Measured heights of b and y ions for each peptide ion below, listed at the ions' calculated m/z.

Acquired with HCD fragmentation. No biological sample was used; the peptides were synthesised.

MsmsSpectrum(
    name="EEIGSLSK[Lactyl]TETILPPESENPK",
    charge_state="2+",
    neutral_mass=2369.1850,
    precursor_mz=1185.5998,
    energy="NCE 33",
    peaks={
    147.113: (3, "y1"),
    244.166: (6, "y2"),
    259.092: (7, "b2"),
    358.208: (5, "y3"),
    487.251: (1, "y4"),
    574.283: (6, "y5"),
    800.378: (8, "y7"),
    897.431: (100, "y8"),
    971.504: (2, "y17 2+"),
    1010.515: (16, "y9"),
    1123.599: (3, "y10"),
    1224.647: (8, "y11"),
    1353.690: (4, "y12"),
    1454.737: (4, "y13"),
    1654.853: (3, "y14")
}
)

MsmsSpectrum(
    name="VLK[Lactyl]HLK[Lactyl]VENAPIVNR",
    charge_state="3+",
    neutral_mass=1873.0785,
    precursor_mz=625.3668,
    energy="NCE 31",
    peaks={
    175.119: (56, "y1"),
    213.160: (6, "b2"),
    289.162: (2, "y2"),
    299.687: (43, "y5 2+"),
    335.206: (2, "y6 2+"),
    388.230: (21, "y3"),
    413.276: (3, "b3"),
    432.271: (10, "b6 2+"),
    481.805: (8, "b7 2+"),
    501.314: (13, "y4"),
    546.327: (8, "b8 2+"),
    550.335: (4, "b4"),
    598.367: (100, "y5"),
    638.867: (13, "b10 2+"),
    663.419: (19, "b5"),
    669.404: (13, "y6"),
    731.412: (5, "y12 2+"),
    783.447: (19, "y7"),
    793.469: (1, "b13 2+"),
    831.470: (9, "y13 2+"),
    863.535: (27, "b6"),
    912.490: (15, "y8"),
    962.603: (4, "b7"),
    1011.558: (5, "y9"),
    1091.646: (6, "b8"),
    1205.689: (4, "b9"),
    1276.726: (7, "b10")
}
)

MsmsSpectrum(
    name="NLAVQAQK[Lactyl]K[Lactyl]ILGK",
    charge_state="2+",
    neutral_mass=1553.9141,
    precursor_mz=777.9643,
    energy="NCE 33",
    peaks={
    147.113: (9, "y1"),
    204.134: (36, "y2"),
    228.134: (100, "b2"),
    299.171: (95, "b3"),
    317.218: (29, "y3"),
    398.240: (11, "b4"),
    430.302: (17, "y4"),
    515.319: (2, "y8 2+"),
    526.298: (2, "b5"),
    579.348: (2, "y9 2+"),
    597.336: (3, "b6"),
    630.419: (17, "y5"),
    830.535: (17, "y6"),
    925.510: (3, "b8"),
    958.593: (12, "y7"),
    1029.630: (39, "y8"),
    1125.626: (3, "b9"),
    1157.689: (36, "y9"),
    1256.757: (27, "y10"),
    1327.794: (18, "y11")
}
)

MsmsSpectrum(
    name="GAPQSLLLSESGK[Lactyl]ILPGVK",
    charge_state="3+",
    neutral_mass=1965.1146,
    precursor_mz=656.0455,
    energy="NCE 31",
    peaks={
    129.066: (5, "b2"),
    147.113: (35, "y1"),
    226.119: (21, "b3"),
    246.181: (5, "y2"),
    303.203: (8, "y3"),
    354.177: (2, "b4"),
    400.255: (100, "y4"),
    485.800: (3, "y9 2+"),
    513.340: (26, "y5"),
    554.293: (7, "b6"),
    667.377: (10, "b7"),
    780.461: (7, "b8"),
    826.540: (12, "y7"),
    883.561: (18, "y8"),
    970.593: (16, "y9"),
    1186.668: (2, "y11")
}
)

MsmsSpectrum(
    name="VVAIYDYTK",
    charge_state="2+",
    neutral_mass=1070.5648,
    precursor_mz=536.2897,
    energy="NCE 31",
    peaks={
    147.113: (14, "y1"),
    199.144: (91, "b2"),
    248.160: (17, "y2"),
    270.181: (28, "b3"),
    383.265: (1, "b4"),
    401.703: (1, "y6 2+"),
    411.224: (24, "y3"),
    526.251: (14, "y4"),
    661.356: (26, "b6"),
    689.314: (48, "y5"),
    802.398: (24, "y6"),
    873.435: (100, "y7"),
    925.467: (1, "b8"),
    972.504: (10, "y8")
}
)

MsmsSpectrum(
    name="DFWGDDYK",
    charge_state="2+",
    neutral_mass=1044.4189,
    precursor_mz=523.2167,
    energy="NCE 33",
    peaks={
    147.113: (26, "y1"),
    263.103: (15, "b2"),
    310.176: (65, "y2"),
    392.169: (3, "y6 2+"),
    425.203: (18, "y3"),
    449.182: (2, "b3"),
    540.230: (9, "y4"),
    597.251: (84, "y5"),
    783.331: (100, "y6")
}
)

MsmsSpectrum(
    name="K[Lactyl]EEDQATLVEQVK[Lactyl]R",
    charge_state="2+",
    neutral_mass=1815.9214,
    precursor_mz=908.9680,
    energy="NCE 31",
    peaks={
    175.119: (65, "y1"),
    330.166: (100, "b2"),
    375.235: (14, "y2"),
    459.209: (42, "b3"),
    474.303: (11, "y3"),
    574.235: (34, "b4"),
    602.362: (34, "y4"),
    622.354: (4, "y10 2+"),
    679.867: (6, "y11 2+"),
    702.294: (10, "b5"),
    731.405: (69, "y5"),
    773.331: (17, "b6"),
    830.473: (48, "y6"),
    943.557: (60, "y7"),
    987.463: (7, "b8"),
    1044.605: (87, "y8"),
    1086.531: (12, "b9"),
    1115.642: (80, "y9"),
    1243.700: (13, "y10"),
    1343.633: (3, "b11"),
    1358.727: (34, "y11"),
    1487.770: (49, "y12"),
    1616.813: (8, "y13")
}
)

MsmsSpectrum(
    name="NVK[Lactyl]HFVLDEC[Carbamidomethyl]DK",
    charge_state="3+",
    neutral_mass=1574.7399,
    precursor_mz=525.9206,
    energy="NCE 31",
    peaks={
    147.113: (100, "y1"),
    211.589: (5, "y3 2+"),
    214.119: (67, "b2"),
    276.150: (29, "b4 2+"),
    349.685: (11, "b5 2+"),
    399.219: (14, "b6 2+"),
    414.235: (1, "b3"),
    422.170: (3, "y3"),
    551.294: (20, "b4"),
    681.822: (77, "y10 2+"),
    698.362: (26, "b5"),
    715.324: (22, "b11 2+"),
    797.430: (14, "b6"),
    910.515: (2, "b7"),
    1154.584: (4, "b9")
}
)

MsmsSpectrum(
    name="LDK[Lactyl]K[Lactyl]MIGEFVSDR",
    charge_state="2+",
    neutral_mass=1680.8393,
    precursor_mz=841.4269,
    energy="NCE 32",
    peaks={
    175.119: (69, "y1"),
    229.118: (28, "b2"),
    290.146: (6, "y2"),
    377.178: (40, "y3"),
    429.234: (72, "b3"),
    465.752: (5, "b7 2+"),
    476.246: (4, "y4"),
    623.315: (24, "y5"),
    627.313: (5, "y10 2+"),
    629.350: (36, "b4"),
    752.357: (16, "y6"),
    760.391: (25, "b5"),
    809.379: (100, "y7"),
    873.475: (6, "b6"),
    922.463: (36, "y8"),
    930.496: (1, "b7"),
    1053.503: (85, "y9"),
    1253.620: (16, "y10"),
    1568.762: (1, "y12")
}
)